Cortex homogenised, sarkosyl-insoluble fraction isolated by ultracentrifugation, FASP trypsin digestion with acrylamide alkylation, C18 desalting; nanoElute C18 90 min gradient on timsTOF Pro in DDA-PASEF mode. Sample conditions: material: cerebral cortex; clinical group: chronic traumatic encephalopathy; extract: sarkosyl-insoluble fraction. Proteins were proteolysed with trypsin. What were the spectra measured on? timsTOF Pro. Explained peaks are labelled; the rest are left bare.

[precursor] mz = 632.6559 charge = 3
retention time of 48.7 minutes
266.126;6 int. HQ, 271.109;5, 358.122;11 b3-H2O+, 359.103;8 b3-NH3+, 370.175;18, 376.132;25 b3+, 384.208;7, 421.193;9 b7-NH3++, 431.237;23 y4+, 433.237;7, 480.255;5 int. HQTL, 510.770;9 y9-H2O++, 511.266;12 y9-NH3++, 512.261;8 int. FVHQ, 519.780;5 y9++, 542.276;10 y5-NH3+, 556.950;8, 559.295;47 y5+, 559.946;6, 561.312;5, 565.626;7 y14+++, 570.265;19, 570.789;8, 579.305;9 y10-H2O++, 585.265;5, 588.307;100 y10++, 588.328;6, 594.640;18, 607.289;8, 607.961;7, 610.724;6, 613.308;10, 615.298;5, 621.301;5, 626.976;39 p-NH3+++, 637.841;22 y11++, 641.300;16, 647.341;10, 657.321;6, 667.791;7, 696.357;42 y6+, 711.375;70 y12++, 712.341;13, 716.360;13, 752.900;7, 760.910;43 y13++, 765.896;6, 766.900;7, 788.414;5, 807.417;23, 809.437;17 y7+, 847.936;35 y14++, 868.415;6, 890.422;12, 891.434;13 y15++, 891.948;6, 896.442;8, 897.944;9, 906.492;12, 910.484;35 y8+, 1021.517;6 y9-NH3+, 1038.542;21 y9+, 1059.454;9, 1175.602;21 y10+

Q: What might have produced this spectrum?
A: NSC(+71.04)VFVHQTLHQANAR
Confidence in the match: very strong